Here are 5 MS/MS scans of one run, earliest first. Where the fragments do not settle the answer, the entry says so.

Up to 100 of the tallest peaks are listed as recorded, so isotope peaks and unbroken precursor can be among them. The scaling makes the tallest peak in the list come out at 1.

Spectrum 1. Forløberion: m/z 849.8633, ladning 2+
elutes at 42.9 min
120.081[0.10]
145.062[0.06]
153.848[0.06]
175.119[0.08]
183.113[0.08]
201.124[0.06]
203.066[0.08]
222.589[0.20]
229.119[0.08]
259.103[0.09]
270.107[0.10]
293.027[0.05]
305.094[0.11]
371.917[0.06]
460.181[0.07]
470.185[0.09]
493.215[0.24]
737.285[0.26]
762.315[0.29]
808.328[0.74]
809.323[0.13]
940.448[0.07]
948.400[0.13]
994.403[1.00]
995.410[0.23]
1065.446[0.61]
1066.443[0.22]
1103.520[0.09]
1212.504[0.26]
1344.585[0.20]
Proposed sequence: LDSGNFAWAS(fo)EGC(cam)TR 0.85 / something else 0.15
Annotation:
- y(8)+, 994.403
- y(7)+, 808.328
- y(9)+, 1065.446
- y(6)+, 737.285
- y(10)+, 1212.504
- y(4)+, 493.215
- y(8)+ 13C, 995.410
- y(9)+ 13C, 1066.443
- imm(F), 120.081
- b(5)-NH3+, 470.185
- SGN internal, 259.103
- b(2)+, 229.119
- DS internal, 203.066
- y(1)+, 175.119
- a(2)+, 201.124
- SG internal, 145.062

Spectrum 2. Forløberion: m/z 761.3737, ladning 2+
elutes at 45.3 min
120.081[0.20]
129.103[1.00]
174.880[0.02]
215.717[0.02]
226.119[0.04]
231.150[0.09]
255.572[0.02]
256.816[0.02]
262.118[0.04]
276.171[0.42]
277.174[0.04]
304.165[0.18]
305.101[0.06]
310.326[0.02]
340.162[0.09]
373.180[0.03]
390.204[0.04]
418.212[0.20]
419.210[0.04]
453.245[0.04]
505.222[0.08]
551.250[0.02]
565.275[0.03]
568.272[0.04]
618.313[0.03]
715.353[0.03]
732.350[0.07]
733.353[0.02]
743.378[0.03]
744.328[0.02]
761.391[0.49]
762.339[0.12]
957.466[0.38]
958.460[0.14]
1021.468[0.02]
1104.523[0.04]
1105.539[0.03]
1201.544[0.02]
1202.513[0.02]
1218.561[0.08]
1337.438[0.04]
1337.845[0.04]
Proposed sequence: (cam)-VFNFPQNIDQDK 0.70 / something else 0.30
Annotation:
- a(1)+, 129.103
- a(2)+, 276.171
- y(8)+, 957.466
- imm(F), 120.081
- b(3)+, 418.212
- b(2)+, 304.165
- PQN internal, 340.162
- y(4)+, 505.222
- y(10)+, 1218.561
- y(6)+, 732.350
- PQNID internal, 568.272
- a(2)+ 13C, 277.174
- PQ internal, 226.119
- PQNI internal, 453.245
- FN internal, 262.118
- y(9)+, 1104.523
- y(3)+, 390.204
- b(4)+, 565.275
- y(5)+, 618.313
- y(6)+ 13C, 733.353
- y(10)-NH3+, 1201.544

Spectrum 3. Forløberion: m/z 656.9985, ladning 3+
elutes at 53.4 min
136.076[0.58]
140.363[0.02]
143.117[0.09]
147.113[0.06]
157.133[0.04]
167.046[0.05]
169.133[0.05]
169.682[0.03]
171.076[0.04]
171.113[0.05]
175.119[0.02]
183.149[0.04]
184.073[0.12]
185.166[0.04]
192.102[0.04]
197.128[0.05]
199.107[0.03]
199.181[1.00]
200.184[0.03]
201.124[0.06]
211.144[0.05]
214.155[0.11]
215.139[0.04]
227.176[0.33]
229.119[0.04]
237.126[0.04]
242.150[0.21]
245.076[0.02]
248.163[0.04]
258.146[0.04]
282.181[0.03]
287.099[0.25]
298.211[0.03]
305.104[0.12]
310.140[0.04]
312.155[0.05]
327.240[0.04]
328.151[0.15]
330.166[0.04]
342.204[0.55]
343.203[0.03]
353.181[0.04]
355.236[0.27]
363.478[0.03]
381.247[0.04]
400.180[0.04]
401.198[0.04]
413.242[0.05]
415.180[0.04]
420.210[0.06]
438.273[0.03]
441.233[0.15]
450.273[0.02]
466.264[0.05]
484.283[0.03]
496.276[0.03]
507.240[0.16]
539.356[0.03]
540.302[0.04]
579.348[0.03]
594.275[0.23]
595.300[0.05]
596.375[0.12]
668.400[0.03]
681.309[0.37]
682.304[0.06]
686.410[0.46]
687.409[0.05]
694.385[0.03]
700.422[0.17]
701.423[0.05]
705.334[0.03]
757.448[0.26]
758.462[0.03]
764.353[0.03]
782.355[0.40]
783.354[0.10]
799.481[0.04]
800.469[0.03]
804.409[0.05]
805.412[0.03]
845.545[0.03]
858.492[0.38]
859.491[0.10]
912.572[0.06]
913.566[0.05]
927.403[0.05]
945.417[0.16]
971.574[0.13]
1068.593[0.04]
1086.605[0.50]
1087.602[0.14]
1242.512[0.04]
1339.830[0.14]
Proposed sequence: LLQLAGIEDAYTSSSGS(fo)TK 0.70 / LLQLAGIEDAYTSSSGST(fo)K 0.15 / something else 0.15
Annotation, taking the likeliest candidate:
- a(2)+, 199.181
- imm(Y), 136.076
- y(8)+, 782.355
- y(7)+, 681.309
- b(2)+, 227.176
- b(3)+, 355.236
- y(6)+, 594.275
- LQ internal, 242.150
- y(5)+, 507.240
- y(9)+, 945.417
- b(6)+, 596.375
- LQ-CO internal, 214.155
- y(8)+ 13C, 783.354
- GI-CO internal, 143.117
- y(1)+, 147.113
- y(4)+, 420.210
- GI internal, 171.113
- y(9)-H2O+, 927.403
- a(3)+, 327.240
- GIED internal, 415.180
- y(2)+, 248.163
- y(12)-H2O+, 1242.512
- a(2)+ 13C, 200.184
- y(8)-H2O+, 764.353
- b(6)-NH3+, 579.348
- b(5)+, 539.356
- ED internal, 245.076

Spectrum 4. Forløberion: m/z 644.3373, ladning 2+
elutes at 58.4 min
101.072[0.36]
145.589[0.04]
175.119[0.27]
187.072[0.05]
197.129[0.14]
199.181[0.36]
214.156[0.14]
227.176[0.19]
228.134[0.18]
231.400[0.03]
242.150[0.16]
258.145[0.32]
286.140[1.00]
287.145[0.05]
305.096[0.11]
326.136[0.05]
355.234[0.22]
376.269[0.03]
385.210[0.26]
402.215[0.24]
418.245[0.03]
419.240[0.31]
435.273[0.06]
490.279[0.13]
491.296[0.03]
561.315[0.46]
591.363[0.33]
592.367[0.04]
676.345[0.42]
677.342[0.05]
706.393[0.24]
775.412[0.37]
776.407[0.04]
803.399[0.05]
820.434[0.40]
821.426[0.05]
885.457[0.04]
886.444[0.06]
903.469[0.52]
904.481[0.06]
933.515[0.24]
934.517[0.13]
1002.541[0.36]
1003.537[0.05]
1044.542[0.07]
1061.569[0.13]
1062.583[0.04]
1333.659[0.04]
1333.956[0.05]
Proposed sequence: (fo)-SAVVQVDAAPFR 0.75 / S(fo)AVVQVDAAPFR 0.10
Annotation, taking the likeliest candidate:
- b(3)+, 286.140
- y(8)+, 903.469
- y(5)+, 561.315
- y(6)+, 676.345
- y(7)+, 775.412
- imm(Q), 101.072
- y(9)+, 1002.541
- a(3)+, 258.145
- y(3)+, 419.240
- y(1)+, 175.119
- b(4)+, 385.210
- y(3)-NH3+, 402.215
- VQ internal, 228.134
- y(4)+, 490.279
- y(8)-NH3+, 886.444
- b(2)+, 187.072
- b(3)+ 13C, 287.145
- y(9)+ 13C, 1003.537
- y(8)-H2O+, 885.457

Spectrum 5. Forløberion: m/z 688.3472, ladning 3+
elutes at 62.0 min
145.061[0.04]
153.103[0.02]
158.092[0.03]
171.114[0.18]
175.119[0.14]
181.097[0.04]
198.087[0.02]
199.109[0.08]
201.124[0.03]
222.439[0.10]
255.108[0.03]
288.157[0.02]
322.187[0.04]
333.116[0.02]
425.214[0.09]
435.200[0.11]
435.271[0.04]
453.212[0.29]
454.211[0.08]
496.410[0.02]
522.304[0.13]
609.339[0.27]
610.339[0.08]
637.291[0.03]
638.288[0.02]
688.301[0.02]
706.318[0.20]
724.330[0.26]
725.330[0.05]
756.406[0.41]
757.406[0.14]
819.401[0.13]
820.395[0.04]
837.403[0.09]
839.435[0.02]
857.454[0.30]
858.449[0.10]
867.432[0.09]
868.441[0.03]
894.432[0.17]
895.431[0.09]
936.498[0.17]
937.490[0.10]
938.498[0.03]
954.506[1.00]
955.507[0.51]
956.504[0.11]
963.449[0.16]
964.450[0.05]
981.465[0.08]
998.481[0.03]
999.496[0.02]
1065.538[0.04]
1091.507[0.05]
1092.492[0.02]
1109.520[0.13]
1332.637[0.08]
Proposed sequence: (fo)-SLSHPSSLGSQPTFSSLFR 0.35 / SLS(fo)HPSSLGSQPTFSSLFR 0.25 / SLSHPS(fo)SLGSQPTFSSLFR 0.20 / something else 0.20
Annotation, taking the likeliest candidate:
- y(8)+, 954.506
- y(8)+ 13C, 955.507
- y(6)+, 756.406
- y(7)+, 857.454
- b(4)+, 453.212
- y(5)+, 609.339
- b(7)+, 724.330
- b(7)-H2O+, 706.318
- LG internal, 171.114
- y(8)-H2O+, 936.498
- b(9)+, 894.432
- b(10)-H2O+, 963.449
- y(6)+ 13C, 757.406
- y(1)+, 175.119
- y(4)+, 522.304
- b(11)+, 1109.520
- b(8)-H2O+, 819.401
- b(4)-H2O+, 435.200
- y(8)+ 13C2, 956.504
- a(4)+, 425.214
- b(9)+ 13C, 895.431
- b(8)+, 837.403
- y(5)+ 13C, 610.339
- b(10)+, 981.465
- PT internal, 199.109
- b(10)-H2O+ 13C, 964.450
- b(11)-H2O+, 1091.507
- b(7)+ 13C, 725.330
- GS internal, 145.061
- PT-H2O internal, 181.097
- y(2)+, 322.187
- y(9)-NH3+, 1065.538
- y(3)+, 435.271
- y(1)-NH3+, 158.092
- b(6)+, 637.291
- a(2)+, 201.124
- b(11)-NH3+, 1092.492
- a(3)+, 288.157
- y(7)-H2O+, 839.435

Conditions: The analysed material came from Sordaria macrospora. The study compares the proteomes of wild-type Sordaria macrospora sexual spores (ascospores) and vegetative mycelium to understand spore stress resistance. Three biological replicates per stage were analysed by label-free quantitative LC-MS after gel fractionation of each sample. Cleaved with trypsin. Acquired on Q Exactive HF with HCD.